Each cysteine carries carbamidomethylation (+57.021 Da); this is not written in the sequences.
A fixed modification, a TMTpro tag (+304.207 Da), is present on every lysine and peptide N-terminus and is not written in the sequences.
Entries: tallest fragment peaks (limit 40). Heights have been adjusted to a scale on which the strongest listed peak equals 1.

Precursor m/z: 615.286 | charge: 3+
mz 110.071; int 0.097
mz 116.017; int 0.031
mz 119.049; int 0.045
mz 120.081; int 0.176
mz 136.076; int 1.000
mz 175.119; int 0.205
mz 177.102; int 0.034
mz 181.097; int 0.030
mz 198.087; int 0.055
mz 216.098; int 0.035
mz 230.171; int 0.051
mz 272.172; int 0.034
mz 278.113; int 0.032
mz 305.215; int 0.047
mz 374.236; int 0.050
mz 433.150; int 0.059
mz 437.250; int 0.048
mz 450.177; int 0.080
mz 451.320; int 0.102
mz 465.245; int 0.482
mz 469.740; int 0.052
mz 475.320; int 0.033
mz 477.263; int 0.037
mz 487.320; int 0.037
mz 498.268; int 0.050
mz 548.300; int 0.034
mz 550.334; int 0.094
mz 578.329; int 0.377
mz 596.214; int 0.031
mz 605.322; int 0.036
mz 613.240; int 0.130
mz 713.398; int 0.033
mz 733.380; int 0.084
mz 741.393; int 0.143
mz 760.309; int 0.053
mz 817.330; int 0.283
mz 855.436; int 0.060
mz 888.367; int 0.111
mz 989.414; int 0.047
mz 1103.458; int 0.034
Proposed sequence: CIYNTAGFYCDR
Confidence: 99%
Formula: C74[13C]7H119N19[15N]2O24S2; Bonds covered: 10 of 11; Species: Homo sapiens; Precursor neutral mass: 1842.836 Da; Residues whose order the peaks leave open: C10-D11
Ion assignments: y1 175.119 | y3 450.177 | y4 613.240 | y5 760.309 | y6 817.330 | y7 888.367 | y8 989.414 | y9 1103.458 | b1 465.245 | b2 578.329 | b3 741.393 | b4 855.436 | y3-NH3 433.150 | y4-NH3 596.214 | a1 437.250 | a2 550.334 | a3 713.398 | int NT-H2O 198.087 | int NT 216.098 | int YN 278.113 | Imm-F 120.081 | Imm-Y 136.076 | whole tag 305.215

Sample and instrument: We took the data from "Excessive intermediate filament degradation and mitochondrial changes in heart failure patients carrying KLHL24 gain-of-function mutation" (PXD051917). Sample species: Homo sapiens. Peptides were produced with trypsin as the protease. Acquisition details: instrument Orbitrap Exploris 480, fragmentation HCD.